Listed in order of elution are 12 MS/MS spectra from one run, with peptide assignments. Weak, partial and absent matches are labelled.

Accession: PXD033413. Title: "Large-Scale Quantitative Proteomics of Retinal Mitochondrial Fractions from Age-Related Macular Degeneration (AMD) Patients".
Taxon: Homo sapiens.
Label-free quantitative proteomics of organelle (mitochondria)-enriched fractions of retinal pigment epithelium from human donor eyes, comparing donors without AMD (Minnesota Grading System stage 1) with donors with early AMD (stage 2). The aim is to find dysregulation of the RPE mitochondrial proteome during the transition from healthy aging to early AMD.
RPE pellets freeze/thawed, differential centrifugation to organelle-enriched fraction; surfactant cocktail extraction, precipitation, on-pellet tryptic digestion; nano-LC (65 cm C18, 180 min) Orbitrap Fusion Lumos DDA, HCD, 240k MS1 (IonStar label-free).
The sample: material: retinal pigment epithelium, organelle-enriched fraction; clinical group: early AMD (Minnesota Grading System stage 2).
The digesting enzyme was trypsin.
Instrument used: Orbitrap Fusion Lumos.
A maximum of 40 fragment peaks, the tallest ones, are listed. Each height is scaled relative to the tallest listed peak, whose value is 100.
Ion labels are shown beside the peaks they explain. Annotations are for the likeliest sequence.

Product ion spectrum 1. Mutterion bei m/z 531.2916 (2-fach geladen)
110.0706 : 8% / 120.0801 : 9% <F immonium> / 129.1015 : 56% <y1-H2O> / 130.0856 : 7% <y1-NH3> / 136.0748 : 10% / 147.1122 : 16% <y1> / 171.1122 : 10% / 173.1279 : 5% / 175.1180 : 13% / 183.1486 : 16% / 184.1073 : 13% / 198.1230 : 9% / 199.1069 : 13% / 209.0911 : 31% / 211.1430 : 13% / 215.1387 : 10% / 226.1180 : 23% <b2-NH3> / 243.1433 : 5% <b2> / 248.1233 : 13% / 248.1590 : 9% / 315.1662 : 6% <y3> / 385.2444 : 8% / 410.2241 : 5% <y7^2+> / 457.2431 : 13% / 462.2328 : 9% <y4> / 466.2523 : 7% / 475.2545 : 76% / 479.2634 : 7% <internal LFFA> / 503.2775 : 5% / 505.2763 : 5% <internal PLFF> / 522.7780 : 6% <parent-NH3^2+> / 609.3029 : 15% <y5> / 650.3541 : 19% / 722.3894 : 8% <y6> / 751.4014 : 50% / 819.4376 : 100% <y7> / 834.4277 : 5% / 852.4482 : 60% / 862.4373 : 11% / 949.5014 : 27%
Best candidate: NKPLFFAD[Dehydrated]K, probability 85%; or something else, probability 15%
Modifications: dehydration on D8 | Error: -1.8 ppm | Bonds covered: 6 of 8 | Protein: Annexin A6 (ANXA6, P08133) | Taxon: Homo sapiens | Order not shown by the fragments: N1-K2, A7-D8

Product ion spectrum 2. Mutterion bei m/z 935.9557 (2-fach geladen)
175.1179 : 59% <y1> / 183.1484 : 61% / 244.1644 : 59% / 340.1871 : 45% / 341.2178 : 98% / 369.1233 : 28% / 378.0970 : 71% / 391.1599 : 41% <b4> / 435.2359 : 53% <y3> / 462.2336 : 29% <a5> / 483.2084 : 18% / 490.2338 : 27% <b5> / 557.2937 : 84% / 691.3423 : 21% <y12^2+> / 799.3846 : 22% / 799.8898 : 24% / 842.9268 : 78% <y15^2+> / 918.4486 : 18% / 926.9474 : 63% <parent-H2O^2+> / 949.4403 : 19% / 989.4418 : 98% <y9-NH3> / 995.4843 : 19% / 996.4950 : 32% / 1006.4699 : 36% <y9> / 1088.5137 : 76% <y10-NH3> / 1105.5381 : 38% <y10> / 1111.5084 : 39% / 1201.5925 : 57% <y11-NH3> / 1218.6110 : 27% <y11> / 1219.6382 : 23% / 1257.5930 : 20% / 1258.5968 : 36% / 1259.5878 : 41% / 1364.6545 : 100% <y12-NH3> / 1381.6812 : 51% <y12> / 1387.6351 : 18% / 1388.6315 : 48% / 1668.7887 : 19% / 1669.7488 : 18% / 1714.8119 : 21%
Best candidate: GEFGVYLVSDGS[Dehydrated]SRPYR, probability 35%; or GEFGVYLVSDGSS[Dehydrated]RPYR, probability 35%; or GEFGVYLVSD[Dehydrated]GSSRPYR, probability 10%; or something else, probability 20%
Too few site-determining ions to place the modification firmly.
Protein: NADH dehydrogenase [ubiquinone] iron-sulfur protein 2, mitochondrial (NDUFS2, O75306) | Taxon: Homo sapiens

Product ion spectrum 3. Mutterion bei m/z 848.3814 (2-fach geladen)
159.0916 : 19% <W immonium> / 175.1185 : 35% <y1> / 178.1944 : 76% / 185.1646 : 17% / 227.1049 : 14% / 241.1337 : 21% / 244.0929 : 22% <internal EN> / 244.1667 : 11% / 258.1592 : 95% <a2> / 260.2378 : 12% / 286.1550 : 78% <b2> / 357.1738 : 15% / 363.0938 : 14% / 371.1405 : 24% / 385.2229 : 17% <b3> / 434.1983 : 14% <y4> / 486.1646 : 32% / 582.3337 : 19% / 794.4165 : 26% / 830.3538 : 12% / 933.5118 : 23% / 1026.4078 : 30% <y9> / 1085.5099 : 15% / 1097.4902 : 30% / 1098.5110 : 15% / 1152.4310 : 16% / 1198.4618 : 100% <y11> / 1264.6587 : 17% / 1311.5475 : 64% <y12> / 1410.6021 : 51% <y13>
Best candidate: WVVIGDENYGEGS[Formyl]SR, probability 20%; or WVVIGDENYGEGSS[Formyl]R, probability 20%; or something else, probability 60%
Too few site-determining ions to place the modification firmly.

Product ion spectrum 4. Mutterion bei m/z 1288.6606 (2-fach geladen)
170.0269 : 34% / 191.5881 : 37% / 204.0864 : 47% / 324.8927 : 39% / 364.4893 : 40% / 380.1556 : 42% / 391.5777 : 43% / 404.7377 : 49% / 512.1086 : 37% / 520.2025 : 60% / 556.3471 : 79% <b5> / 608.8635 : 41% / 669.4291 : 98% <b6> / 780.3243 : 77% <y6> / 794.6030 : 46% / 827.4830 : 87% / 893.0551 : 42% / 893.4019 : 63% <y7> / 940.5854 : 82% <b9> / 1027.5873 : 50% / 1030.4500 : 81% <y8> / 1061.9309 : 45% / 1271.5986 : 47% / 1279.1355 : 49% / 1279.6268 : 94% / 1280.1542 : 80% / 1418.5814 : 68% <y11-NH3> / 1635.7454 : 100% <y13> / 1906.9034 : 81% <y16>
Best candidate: KKDALLSALSIQNYHLEC[Carbamidomethyl]NETK at M+1, probability 90%
Modifications: carbamidomethylation on C18 | Bonds covered: 6 of 21 | Protein: Spectrin beta chain, non-erythrocytic 1 (SPTBN1, Q01082) | Taxon: Homo sapiens | Order not shown by the fragments: K1-L5, S7-L9, S10-Y14, E17-K22

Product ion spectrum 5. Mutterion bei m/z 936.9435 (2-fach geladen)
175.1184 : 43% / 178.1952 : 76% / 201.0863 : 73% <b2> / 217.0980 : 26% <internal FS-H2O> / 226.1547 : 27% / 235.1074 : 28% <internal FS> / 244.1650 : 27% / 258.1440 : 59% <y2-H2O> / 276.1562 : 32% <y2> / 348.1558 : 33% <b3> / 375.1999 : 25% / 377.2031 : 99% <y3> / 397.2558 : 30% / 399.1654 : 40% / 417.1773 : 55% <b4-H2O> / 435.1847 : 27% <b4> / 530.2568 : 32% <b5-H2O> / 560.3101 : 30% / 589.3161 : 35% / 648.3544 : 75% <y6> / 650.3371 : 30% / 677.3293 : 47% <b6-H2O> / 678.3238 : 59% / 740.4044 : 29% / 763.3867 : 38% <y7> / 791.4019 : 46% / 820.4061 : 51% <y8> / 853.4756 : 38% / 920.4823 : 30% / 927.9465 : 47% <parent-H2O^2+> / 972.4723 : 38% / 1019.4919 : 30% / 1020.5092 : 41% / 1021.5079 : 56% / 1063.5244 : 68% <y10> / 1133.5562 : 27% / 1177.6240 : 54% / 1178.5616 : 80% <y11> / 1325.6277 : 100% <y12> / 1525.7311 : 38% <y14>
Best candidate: EAFSLFDKDGDGTITT[Formyl]K, probability 90%
Modifications: formylation on T16 | Error: -3.4 ppm | Bonds covered: 11 of 16 | Protein: Calmodulin-1 (CALM1, P0DP23) | Taxon: Homo sapiens | Order not shown by the fragments: E1-A2, K8-D9, G12-I14, T16-K17

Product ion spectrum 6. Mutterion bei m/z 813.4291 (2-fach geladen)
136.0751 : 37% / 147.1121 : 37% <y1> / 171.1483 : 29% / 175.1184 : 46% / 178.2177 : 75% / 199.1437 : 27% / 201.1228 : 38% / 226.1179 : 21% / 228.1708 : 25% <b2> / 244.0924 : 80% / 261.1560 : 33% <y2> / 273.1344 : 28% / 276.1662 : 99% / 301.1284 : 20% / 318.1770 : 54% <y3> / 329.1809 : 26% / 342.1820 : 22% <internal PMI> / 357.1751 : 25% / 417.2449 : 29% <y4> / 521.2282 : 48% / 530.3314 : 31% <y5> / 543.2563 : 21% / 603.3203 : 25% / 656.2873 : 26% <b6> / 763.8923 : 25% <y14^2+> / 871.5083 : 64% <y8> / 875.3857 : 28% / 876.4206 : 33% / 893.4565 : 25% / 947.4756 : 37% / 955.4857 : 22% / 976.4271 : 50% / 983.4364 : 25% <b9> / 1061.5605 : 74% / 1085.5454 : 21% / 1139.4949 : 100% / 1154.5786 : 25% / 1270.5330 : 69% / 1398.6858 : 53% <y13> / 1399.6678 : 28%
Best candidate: VKDTD[Dehydrated]DVPMILVGNK, probability 25%; or VKD[Dehydrated]TDDVPMILVGNK, probability 25%; or VKDTDD[Dehydrated]VPMILVGNK, probability 25%; or VKDT[Dehydrated]DDVPMILVGNK, probability 10%
Too few site-determining ions to place the modification firmly.

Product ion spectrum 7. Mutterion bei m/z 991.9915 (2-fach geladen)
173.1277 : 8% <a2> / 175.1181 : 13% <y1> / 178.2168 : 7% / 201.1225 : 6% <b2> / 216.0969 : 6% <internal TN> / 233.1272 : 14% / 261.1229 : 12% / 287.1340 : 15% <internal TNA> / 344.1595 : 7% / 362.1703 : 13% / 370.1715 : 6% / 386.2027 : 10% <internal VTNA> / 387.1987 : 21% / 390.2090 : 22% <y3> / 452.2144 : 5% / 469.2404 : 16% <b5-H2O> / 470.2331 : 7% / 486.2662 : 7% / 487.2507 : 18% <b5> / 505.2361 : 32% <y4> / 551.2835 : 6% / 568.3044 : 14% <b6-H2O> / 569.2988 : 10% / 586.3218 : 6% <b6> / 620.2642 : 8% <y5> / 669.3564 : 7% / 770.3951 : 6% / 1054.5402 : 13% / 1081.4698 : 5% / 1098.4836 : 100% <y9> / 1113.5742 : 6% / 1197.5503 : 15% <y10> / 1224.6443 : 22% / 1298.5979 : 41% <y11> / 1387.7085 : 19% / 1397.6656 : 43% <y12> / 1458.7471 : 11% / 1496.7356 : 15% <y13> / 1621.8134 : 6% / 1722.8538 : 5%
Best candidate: TVTNAVVTVPAYFN[Deamidated]DSQR, probability 99%
Modifications: deamidation on N14 | Error: -3.1 ppm | Bonds covered: 10 of 17 | Protein: Heat shock cognate 71 kDa protein (HSPA8, P11142) | Taxon: Homo sapiens | Order not shown by the fragments: T1-V2, T3-A5, P10-F13, S16-Q17

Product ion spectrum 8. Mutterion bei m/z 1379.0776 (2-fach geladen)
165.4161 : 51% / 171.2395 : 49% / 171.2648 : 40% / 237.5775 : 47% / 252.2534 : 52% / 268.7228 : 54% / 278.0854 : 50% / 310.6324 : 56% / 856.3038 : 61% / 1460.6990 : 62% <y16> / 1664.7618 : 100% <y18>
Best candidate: EAESC[Carbamidomethyl]DC[Carbamidomethyl]LQGFQLTHSLGGGTGSGMGT, probability 60%; or something else, probability 40%

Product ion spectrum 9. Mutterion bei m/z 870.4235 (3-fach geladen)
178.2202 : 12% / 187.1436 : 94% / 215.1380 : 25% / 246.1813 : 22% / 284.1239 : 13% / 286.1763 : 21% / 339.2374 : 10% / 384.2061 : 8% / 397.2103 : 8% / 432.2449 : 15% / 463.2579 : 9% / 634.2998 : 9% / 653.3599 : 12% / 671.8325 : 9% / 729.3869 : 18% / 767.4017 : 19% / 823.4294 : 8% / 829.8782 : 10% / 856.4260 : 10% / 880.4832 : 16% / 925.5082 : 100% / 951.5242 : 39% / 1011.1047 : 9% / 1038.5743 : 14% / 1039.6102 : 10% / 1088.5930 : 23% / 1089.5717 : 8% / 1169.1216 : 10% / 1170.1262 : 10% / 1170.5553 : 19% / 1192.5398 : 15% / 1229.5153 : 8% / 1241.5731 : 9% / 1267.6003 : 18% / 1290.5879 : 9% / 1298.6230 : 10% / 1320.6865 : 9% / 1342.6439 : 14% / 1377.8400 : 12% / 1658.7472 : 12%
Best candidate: no peptide assigned

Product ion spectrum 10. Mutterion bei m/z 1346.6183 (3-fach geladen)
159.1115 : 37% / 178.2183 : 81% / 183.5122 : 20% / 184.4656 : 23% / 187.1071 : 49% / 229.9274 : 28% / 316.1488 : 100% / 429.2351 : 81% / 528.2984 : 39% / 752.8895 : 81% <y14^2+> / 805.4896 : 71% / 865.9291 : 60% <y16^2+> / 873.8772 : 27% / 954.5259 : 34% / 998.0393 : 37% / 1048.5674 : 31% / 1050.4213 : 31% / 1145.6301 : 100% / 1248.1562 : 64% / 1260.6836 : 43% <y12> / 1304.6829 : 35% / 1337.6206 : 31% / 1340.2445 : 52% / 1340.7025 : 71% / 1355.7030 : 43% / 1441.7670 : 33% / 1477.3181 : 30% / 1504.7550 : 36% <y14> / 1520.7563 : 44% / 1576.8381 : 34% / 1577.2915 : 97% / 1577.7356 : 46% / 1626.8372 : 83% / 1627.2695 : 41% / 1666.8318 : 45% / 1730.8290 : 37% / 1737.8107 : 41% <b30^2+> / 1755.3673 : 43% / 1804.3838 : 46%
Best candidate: TEFKVDSDDQWGEYSC[Carbamidomethyl]VFLPEPM[Oxidation]GTANIQLHGPPR at M+1, probability 50%; or TEFKVDSDDQWGEYSC[Carbamidomethyl]VFLPEP[Oxidation]MGTANIQLHGPPR at M+1, probability 10%; or something else, probability 40%
Too few site-determining ions to place the modification firmly.

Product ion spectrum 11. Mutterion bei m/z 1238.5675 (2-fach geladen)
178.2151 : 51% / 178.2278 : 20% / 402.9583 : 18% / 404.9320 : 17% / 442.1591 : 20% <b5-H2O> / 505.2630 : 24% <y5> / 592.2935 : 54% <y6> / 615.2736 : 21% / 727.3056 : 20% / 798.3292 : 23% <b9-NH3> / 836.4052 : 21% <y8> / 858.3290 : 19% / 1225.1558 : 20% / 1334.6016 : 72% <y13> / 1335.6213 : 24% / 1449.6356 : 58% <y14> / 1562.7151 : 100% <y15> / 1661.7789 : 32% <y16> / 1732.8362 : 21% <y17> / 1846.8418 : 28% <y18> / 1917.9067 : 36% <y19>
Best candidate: AEGSDVANAVLDGAD[Dehydrated]C[Carbamidomethyl]IMLSGETAK, probability 35%; or something else, probability 65%

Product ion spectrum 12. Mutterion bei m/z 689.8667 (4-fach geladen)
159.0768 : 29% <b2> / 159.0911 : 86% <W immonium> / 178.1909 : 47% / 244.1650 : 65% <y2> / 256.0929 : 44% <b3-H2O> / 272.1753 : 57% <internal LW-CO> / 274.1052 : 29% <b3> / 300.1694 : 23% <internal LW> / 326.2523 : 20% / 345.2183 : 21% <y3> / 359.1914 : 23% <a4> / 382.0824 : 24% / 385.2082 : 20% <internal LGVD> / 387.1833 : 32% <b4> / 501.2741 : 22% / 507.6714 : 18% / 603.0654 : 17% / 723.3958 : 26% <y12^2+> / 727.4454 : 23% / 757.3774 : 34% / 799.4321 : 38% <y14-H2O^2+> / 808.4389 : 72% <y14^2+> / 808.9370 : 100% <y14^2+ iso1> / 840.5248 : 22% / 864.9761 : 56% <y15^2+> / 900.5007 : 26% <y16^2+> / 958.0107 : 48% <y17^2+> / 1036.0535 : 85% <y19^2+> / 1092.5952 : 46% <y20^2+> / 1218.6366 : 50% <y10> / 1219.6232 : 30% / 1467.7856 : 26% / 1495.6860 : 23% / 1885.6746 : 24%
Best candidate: GTDLWLGVDALGLNIYEKD[Dehydrated]DKLTPK, probability 40%; or GTDLWLGVDALGLNIYEKDD[Dehydrated]KLTPK, probability 40%; or GTDLWLGVDALGLNIYE[Dehydrated]KDDKLTPK, probability 5%; or something else, probability 15%
Too few site-determining ions to place the modification firmly.
Protein: Ezrin (EZR, P15311) | Taxon: Homo sapiens